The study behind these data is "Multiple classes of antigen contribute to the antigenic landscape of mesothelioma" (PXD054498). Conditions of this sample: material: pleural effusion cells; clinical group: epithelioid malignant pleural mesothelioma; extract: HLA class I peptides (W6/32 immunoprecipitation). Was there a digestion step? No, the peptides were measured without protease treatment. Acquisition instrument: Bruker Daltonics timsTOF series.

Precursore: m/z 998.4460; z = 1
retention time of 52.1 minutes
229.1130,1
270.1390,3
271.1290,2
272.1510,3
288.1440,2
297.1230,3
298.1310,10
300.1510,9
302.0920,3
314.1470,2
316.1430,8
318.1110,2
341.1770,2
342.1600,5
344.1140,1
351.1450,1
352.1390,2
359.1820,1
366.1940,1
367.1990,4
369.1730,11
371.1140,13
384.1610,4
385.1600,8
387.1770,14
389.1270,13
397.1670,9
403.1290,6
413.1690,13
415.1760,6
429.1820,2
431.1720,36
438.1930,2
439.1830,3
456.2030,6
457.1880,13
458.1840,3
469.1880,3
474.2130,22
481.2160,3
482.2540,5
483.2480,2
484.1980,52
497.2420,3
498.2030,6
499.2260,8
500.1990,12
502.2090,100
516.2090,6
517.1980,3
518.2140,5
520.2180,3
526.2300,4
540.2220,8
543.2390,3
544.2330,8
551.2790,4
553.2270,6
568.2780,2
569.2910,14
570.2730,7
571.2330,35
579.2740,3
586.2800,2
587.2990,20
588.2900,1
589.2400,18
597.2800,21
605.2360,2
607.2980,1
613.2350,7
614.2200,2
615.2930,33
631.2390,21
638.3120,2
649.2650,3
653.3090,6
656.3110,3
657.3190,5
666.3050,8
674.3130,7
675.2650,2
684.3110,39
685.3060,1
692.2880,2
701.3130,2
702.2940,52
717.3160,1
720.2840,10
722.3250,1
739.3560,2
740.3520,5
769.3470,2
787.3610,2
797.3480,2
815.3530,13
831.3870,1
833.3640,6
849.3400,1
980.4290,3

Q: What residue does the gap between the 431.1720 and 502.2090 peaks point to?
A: Measured gap 71.0370 versus residue mass 71.0371: a match to alanine (A).

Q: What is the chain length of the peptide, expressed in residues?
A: Its length is 9 residues.

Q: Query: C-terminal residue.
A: Phenylalanine (F)

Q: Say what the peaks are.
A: y2 (297.1230) | internal IDA (300.1510) | b3 (316.1430) | y3 (384.1610) | b4-18 (413.1690) | b4 (431.1720) | a5 (474.2130) | b5-18 (484.1980) | y4 (497.2420) | b5 (502.2090) | y5 (568.2780) | a6 (587.2990) | b6-18 (597.2800) | b6 (615.2930) | b7-18 (684.3110) | b7-18 13C (685.3060) | b8-18 (815.3530) | b8 (833.3640) | p-18 (980.4290)

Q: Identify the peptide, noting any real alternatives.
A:
  DSIDAISMF	0.98